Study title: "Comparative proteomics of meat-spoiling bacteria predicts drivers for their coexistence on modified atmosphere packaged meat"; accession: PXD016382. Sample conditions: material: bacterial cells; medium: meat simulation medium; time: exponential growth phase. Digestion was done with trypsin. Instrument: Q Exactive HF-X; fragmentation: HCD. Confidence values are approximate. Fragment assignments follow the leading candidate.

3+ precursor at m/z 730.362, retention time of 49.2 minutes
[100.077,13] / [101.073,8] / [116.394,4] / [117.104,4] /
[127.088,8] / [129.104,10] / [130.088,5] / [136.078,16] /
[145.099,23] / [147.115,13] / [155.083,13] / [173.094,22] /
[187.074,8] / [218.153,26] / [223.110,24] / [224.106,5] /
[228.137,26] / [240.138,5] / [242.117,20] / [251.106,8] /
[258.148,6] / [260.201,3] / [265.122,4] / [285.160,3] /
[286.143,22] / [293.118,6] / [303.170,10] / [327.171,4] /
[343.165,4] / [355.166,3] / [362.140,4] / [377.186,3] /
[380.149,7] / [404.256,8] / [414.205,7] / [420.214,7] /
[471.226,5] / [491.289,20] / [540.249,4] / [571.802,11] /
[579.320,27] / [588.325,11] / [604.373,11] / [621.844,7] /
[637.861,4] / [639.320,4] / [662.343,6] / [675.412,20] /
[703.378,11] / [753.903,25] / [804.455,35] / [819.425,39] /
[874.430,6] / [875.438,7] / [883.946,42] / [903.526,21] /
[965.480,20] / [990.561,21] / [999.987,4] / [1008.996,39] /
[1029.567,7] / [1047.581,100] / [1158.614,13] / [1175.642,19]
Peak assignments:
y1-H2O 129.104
y1-NH3 130.088
Imm-Y 136.078
a2 145.099
y1 147.115
b2-H2O 155.083
b2 173.094
y2 218.153
b3-H2O 242.117
internal EMT 362.140
internal SYE 380.149
y4 420.214
y11(2+) 621.844
y6 662.343
y12(2+) 703.378
y13(2+) 753.903
y14(2+) 819.425
y8 874.430
y15-NH3(2+) 875.438
y15(2+) 883.946
y16(2+) 965.480
y17-H2O(2+) 999.987
y17(2+) 1008.996
Possible identities:
1. ATSYEMTYIVRPDLESDAK (99%)
Modified residues: none
Explained intensity: 41%
Cleavages seen: 12 of 18
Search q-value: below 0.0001
Neutral mass: 2188.064 Da